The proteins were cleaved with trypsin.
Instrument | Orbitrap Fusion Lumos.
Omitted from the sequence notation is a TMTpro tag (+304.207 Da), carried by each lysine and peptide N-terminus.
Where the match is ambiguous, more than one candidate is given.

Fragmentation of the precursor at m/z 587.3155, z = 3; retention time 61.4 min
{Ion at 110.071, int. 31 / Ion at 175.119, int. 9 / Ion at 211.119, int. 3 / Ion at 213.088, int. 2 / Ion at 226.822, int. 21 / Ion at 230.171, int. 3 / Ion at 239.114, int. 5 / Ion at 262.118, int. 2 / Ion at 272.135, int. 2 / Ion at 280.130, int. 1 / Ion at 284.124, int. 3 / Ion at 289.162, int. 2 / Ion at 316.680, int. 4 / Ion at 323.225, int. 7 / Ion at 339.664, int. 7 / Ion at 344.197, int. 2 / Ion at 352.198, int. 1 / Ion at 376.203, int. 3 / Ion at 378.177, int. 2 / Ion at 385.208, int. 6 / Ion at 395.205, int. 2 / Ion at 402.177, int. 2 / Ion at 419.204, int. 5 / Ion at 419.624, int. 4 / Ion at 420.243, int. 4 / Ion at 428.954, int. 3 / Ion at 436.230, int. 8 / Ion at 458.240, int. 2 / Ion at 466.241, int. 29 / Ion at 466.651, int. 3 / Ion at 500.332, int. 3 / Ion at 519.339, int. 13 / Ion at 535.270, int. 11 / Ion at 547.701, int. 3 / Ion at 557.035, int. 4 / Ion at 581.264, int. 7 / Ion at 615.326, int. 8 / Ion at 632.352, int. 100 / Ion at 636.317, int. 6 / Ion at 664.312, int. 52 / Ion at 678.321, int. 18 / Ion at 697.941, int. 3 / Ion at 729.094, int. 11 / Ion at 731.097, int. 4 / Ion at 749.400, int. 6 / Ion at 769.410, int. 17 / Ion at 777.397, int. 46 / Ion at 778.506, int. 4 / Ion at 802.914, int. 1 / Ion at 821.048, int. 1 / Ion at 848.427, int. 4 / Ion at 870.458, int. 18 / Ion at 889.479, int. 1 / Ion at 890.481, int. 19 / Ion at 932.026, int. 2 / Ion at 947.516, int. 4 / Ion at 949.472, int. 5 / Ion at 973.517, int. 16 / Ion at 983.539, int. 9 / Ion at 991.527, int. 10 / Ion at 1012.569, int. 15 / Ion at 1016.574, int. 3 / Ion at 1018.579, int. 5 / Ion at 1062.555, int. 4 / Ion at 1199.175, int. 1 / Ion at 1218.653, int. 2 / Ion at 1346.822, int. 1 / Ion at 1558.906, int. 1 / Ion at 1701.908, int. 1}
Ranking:
  DDEILTHPVFNR [99%]
Modifications: only the fixed ones; Theoretical neutral mass: 1758.9225 Da; Precursor mass error: +1.2 ppm; Precursor neutral mass: 1758.925 Da; Order not shown by the fragments: P8-V9
What each peak is: 110.071 (imm H) | 175.119 (y1) | 211.119 (int(TH-CO)) | 239.114 (int(TH)) | 262.118 (int(FN)) | 272.135 (y2-NH3) | 289.162 (y2) | 316.680 (y5(2+)) | 344.197 (int(PVF)) | 352.198 (int(LTH)) | 385.208 (y6(2+)) | 419.204 (y3-NH3) | 420.243 (b1) | 436.230 (y3) | 458.240 (int(PVFN)) | 535.270 (b2) | 615.326 (y5-NH3) | 632.352 (y5) | 636.317 (a3) | 664.312 (b3) | 749.400 (a4) | 769.410 (y6) | 777.397 (b4) | 870.458 (y7) | 890.481 (b5) | 973.517 (b6-H2O) | 983.539 (y8) | 991.527 (b6)